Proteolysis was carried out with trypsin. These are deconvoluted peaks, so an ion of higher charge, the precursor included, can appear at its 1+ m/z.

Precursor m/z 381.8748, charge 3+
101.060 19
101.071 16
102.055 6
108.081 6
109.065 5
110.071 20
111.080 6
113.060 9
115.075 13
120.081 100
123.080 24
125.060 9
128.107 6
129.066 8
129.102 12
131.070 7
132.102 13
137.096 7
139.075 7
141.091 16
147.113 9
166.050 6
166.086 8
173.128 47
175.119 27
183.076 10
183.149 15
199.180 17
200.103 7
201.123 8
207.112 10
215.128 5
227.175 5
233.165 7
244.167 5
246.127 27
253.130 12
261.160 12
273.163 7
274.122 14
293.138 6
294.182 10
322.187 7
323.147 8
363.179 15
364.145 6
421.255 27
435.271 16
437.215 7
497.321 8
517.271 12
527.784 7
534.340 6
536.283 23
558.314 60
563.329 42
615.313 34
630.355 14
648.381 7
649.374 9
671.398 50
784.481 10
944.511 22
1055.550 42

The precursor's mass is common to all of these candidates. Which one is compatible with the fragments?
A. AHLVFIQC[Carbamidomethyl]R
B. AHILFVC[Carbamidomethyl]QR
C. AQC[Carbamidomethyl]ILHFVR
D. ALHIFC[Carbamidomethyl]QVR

C, that is, AQC[Carbamidomethyl]ILHFVR. For the b and y ions, the match counts are 3 for A, 3 for B, 7 for C and 3 for D.

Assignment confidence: high
Assigned peaks:
101.071 → imm(Q)
110.071 → imm(H)
120.081 → imm(F)
175.119 → y1
183.076 → b2-NH3
200.103 → b2
421.255 → y3
558.314 → y4
671.398 → y5
784.481 → y6
944.511 → y7
1055.550 → y8-NH3